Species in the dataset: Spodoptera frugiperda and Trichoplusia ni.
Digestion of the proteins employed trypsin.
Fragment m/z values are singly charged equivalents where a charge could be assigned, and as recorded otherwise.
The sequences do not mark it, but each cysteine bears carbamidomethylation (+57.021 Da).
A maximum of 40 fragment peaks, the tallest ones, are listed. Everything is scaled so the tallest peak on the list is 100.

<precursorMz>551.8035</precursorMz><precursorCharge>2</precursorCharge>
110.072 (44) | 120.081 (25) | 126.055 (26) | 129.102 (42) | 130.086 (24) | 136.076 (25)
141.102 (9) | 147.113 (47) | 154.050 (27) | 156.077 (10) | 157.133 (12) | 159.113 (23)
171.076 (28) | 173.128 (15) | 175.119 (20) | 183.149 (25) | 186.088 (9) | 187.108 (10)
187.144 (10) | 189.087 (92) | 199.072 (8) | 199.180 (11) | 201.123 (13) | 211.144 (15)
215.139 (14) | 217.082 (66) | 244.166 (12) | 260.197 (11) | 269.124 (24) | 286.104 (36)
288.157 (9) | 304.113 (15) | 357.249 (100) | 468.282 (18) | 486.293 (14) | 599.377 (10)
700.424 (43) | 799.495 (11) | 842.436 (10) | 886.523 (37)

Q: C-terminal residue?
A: Lysine, i.e. K.

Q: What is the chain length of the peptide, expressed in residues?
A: 10 amino acid residues.

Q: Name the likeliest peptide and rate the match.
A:
1. SESVTLEPIK [firm, 99%]

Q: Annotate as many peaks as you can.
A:
- 129.10: y1-H2O
- 130.09: y1-NH3
- 147.11: y1
- 159.11: int SV-CO
- 173.13: int VT-CO
- 183.15: int PI-CO
- 187.11: int SV
- 187.14: int TL-CO
- 189.09: a2
- 199.07: b2-H2O
- 201.12: int VT
- 211.14: int PI
- 215.14: int TL
- 217.08: b2
- 260.20: y2
- 286.10: b3-H2O
- 288.16: int SVT
- 304.11: b3
- 357.25: y3
- 468.28: y4-H2O
- 486.29: y4
- 599.38: y5
- 700.42: y6
- 799.50: y7
- 886.52: y8

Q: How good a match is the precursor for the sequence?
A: Compared with the calculated m/z (551.8032), the error amounts to +0.6 ppm.

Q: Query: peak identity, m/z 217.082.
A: m/z 217.082 is identified as b2, representing the first 2 residues (SE), charge 1+.

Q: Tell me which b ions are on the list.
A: b2 and b3.